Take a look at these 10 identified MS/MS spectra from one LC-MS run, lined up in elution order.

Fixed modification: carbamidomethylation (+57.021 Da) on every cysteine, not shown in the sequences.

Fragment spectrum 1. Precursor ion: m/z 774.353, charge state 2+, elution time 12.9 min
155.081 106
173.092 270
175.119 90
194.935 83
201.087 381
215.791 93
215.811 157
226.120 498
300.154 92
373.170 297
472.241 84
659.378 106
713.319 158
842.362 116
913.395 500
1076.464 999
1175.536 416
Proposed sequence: ATAEVYAENGHEEK
ID confidence: 90%
Other possibilities: none in contention
Measured neutral mass: 1546.691 Da
Fragment assignments: 155.08: b(2)-H2O | 173.09: b(2) | 201.09: AE internal | 226.12: b(3)-H2O | 300.15: AEV internal | 373.17: b(4) | 472.24: b(5) | 713.32: y(6) | 842.36: y(7) | 913.40: y(8) | 1076.46: y(9) | 1175.54: y(10)

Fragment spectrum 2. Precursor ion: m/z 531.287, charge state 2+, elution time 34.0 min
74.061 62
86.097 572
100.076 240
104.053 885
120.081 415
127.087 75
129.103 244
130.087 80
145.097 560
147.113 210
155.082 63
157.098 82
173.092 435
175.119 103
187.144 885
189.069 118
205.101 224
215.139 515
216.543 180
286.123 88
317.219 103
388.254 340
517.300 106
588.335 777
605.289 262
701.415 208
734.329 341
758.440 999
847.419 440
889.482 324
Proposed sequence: ATMGIAEAGLK
ID confidence: 99%
Other possibilities: none in contention
Measured neutral mass: 1060.559 Da
Fragment assignments: 74.06: T immonium | 86.10: L/I immonium | 104.05: M immonium | 129.10: y(1)-H2O | 130.09: y(1)-NH3 | 145.10: a(2) | 147.11: y(1) | 155.08: b(2)-H2O | 173.09: b(2) | 189.07: MG internal | 286.12: b(3)-H2O | 317.22: y(3) | 388.25: y(4) | 517.30: y(5) | 588.34: y(6) | 701.42: y(7) | 758.44: y(8) | 889.48: y(9)

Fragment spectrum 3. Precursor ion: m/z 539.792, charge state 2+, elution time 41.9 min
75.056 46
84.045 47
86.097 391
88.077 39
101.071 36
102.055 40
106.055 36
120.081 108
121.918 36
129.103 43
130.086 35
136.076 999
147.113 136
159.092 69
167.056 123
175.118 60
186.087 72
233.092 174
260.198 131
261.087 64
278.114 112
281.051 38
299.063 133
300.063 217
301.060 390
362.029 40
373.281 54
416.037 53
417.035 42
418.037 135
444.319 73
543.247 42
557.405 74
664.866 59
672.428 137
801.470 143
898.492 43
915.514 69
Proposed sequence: YNEDIALLK
ID confidence: 99%
Other possibilities: none in contention
Measured neutral mass: 1077.569 Da
Fragment assignments: 84.05: E-H2O immonium | 86.10: L/I immonium | 102.06: E immonium | 129.10: y(1)-H2O | 130.09: y(1)-NH3 | 136.08: Y immonium | 147.11: y(1) | 260.20: y(2) | 261.09: b(2)-NH3 | 278.11: b(2) | 373.28: y(3) | 444.32: y(4) | 557.41: y(5) | 672.43: y(6) | 801.47: y(7) | 898.49: y(8)-NH3 | 915.51: y(8)

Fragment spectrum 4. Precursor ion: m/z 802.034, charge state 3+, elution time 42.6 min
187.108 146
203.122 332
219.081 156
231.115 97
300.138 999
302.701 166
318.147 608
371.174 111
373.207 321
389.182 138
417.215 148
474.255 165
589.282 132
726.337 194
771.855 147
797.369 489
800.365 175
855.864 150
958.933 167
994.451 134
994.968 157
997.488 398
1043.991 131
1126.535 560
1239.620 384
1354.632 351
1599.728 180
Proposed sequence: VSMVASTEGGMDIETVAHDTPEK
ID confidence: 90%
Other possibilities: none in contention
Measured neutral mass: 2403.080 Da
Fragment assignments: 187.11: b(2) | 203.12: MV-CO internal | 219.08: SM internal | 231.12: MV internal | 300.14: b(3)-H2O | 318.15: b(3) | 373.21: y(3) | 389.18: SMVA internal | 417.22: b(4) | 474.26: y(4) | 589.28: y(5) | 726.34: y(6) | 771.86: y(14)^2 | 797.37: y(7) | 800.37: y(15)^2 | 958.93: y(18)^2 | 994.45: y(19)^2 | 997.49: y(9) | 1043.99: y(20)^2 | 1126.54: y(10) | 1239.62: y(11) | 1354.63: y(12) | 1599.73: y(15)

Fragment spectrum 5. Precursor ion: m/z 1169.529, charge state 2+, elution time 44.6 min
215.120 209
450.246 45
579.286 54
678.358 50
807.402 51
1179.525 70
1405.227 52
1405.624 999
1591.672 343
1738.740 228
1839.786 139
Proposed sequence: LEAGQTFGEPENEEEVEFQR
ID confidence: 90%
Other possibilities: none in contention
Measured neutral mass: 2337.043 Da
Fragment assignments: 450.25: y(3) | 579.29: y(4) | 678.36: y(5) | 807.40: y(6) | 1179.53: y(9) | 1405.62: y(11) | 1591.67: y(13) | 1738.74: y(14) | 1839.79: y(15)

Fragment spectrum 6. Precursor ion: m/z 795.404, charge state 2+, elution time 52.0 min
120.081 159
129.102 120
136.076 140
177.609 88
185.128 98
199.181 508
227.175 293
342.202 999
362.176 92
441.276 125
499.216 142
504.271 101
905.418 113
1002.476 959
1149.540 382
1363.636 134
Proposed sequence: IIDVFPSENAIDEK
ID confidence: 90%
Other possibilities: none in contention
Measured neutral mass: 1588.793 Da
Fragment assignments: 120.08: F immonium | 129.10: y(1)-H2O | 185.13: AI internal | 199.18: a(2) | 227.18: b(2) | 342.20: b(3) | 441.28: b(4) | 499.22: PSENA internal | 504.27: y(4) | 905.42: y(8) | 1002.48: y(9) | 1149.54: y(10) | 1363.64: y(12)

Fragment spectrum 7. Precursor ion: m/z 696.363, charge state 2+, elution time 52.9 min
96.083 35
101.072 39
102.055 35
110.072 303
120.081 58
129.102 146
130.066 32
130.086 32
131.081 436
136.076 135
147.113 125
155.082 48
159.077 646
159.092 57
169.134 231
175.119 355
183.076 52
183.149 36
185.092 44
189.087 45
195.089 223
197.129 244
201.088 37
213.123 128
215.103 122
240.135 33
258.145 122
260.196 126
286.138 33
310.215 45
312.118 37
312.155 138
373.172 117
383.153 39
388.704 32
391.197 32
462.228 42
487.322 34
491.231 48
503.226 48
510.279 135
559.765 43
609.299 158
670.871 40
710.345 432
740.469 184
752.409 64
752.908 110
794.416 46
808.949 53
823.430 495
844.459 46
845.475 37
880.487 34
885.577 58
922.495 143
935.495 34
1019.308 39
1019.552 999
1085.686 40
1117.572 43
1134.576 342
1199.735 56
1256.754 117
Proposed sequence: SAVDPVLTFATDR
ID confidence: 99%
Other possibilities: none in contention
Measured neutral mass: 1390.711 Da
Fragment assignments: 120.08: F immonium | 131.08: a(2) | 159.08: b(2) | 169.13: PV-CO internal | 175.12: y(1) | 197.13: PV internal | 215.10: VD internal | 240.14: b(3)-H2O | 258.15: b(3) | 286.14: AVD internal | 310.22: PVL internal | 312.16: VDP internal | 373.17: b(4) | 391.20: y(3) | 462.23: y(4) | 510.28: y(9)^2 | 609.30: y(5) | 710.35: y(6) | 823.43: y(7) | 922.50: y(8) | 1019.55: y(9) | 1134.58: y(10)

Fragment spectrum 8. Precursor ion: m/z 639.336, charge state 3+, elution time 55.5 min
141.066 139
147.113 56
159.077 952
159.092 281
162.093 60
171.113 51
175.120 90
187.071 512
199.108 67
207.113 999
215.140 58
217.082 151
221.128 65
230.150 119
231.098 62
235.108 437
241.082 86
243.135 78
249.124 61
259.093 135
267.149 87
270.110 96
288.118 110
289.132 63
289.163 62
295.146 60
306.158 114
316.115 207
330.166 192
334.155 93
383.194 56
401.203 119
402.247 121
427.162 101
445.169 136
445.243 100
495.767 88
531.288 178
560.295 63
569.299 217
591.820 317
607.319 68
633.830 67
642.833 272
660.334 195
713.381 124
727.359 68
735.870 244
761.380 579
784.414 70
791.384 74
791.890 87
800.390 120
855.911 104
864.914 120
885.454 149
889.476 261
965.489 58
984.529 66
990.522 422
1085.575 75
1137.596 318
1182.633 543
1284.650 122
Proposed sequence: SFASDLIPTVTAHLNMAK
ID confidence: 90%
Other possibilities: none in contention
Measured neutral mass: 1914.986 Da
Fragment assignments: 147.11: y(1) | 207.11: a(2) | 235.11: b(2) | 591.82: y(11)^2 | 607.32: PTVTAH internal | 713.38: y(6) | 784.41: y(7) | 885.45: y(8) | 984.53: y(9) | 1085.58: y(10) | 1182.63: y(11)
Looks chimeric with: DAEEWFFTKTEELNR/3 at m/z 638.97, with 175.12: y(1) | 187.07: b(2) | 289.16: y(2) | 316.12: b(3) | 402.25: y(3) | 531.29: y(4) | 660.33: y(5) | 761.38: y(6) | 889.48: y(7) | 990.52: y(8) | 1137.60: y(9)

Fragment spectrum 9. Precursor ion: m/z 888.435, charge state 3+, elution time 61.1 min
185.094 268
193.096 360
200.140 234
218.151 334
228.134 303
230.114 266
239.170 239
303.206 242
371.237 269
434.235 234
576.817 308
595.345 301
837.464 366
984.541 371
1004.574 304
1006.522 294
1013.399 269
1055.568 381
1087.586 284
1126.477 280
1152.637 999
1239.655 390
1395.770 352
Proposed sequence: GYEGQEFSDIAAGVSPAFIETLYAK
ID confidence: 90%
Other possibilities: none in contention
Measured neutral mass: 2662.283 Da
Fragment assignments: 193.10: a(2) | 200.14: y(2)-H2O | 218.15: y(2) | 228.13: AGV internal | 576.82: y(10)^2 | 595.35: y(5) | 837.46: y(7) | 984.54: y(8) | 1013.40: b(9) | 1055.57: y(9) | 1126.48: b(10) | 1152.64: y(10) | 1239.66: y(11) | 1395.77: y(13)

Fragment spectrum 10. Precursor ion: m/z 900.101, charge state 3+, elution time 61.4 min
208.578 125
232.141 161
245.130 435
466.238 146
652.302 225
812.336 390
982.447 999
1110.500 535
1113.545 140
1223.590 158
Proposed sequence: IMAPFIGDSLTAEELQGLCDAAYGR
ID confidence: 90%
Other possibilities: none in contention
Measured neutral mass: 2697.281 Da
Fragment assignments: 232.14: y(2) | 245.13: b(2) | 466.24: y(4) | 652.30: y(6) | 812.34: y(7) | 982.45: y(9) | 1110.50: y(10) | 1223.59: y(11)

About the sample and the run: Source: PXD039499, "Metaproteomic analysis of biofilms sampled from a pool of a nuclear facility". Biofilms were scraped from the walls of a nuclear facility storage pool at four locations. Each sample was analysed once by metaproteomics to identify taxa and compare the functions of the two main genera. The sample: organism: biofilm bacterial community (Sphingomonas, Caulobacter, Acidovorax); material: biofilm scraped from pool wall; setting: storage pool for radioactive materials in a nuclear facility. The proteins were cleaved with trypsin. Tandem mass spectra were obtained on Q Exactive HF.